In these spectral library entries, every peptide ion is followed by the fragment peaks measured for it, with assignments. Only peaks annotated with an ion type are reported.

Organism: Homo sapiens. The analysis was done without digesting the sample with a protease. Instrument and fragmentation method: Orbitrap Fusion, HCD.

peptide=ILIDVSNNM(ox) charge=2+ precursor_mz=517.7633
86.096, 100 immonium L/I
87.055, 4 immonium N
102.055, 3 y1-CH4SO
166.053, 18 y1
187.108, 5 internal-VS
199.180, 51 a2
201.123, 4 internal-ID-CO
202.082, 3 internal-SN
215.103, 3 internal-DV
227.175, 45 b2
229.118, 5 internal-ID
263.070, 6 y2-NH3
280.096, 15 y2
328.187, 5 internal-IDV
340.259, 5 b3
342.202, 4 internal-LID
377.113, 4 y3-NH3
394.139, 5 y3
441.271, 12 internal-LIDV
455.287, 10 b4
464.145, 12 y4-NH3
481.171, 34 y4
508.757, 5 precursor-H2O 2+
509.251, 18 precursor-NH3 2+
526.360, 4 a5
554.355, 25 b5
580.240, 4 y5
641.385, 3 b6
678.241, 5 y6-NH3
695.267, 8 y6
755.430, 3 b7
791.325, 8 y7-NH3
808.350, 14 y7
869.470, 5 b8
How sure: 0.99

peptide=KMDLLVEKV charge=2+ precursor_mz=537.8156
84.044, 5 immonium E-H2O
84.081, 100 immonium K-NH3
86.096, 37 immonium L/I
101.107, 5 a1
102.055, 7 immonium E
118.086, 5 y1
229.155, 4 y2-NH3
246.181, 17 y2
342.203, 11 internal-DLL
357.214, 8 y3-H2O
358.143, 4 b3-NH3
360.159, 12 internal-MDL
375.170, 9 b3
375.224, 7 y3
441.272, 4 internal-DLLV
471.228, 4 b4-NH3
473.243, 5 internal-MDLL
474.292, 5 y4
529.303, 14 precursor-NH3 2+
573.343, 5 a5
584.313, 3 b5-NH3
587.378, 4 y5
601.339, 9 b5
672.412, 4 a6
700.406, 12 b6
700.464, 4 y6
815.487, 10 y7
829.449, 16 b7
946.528, 15 y8
How sure: 0.99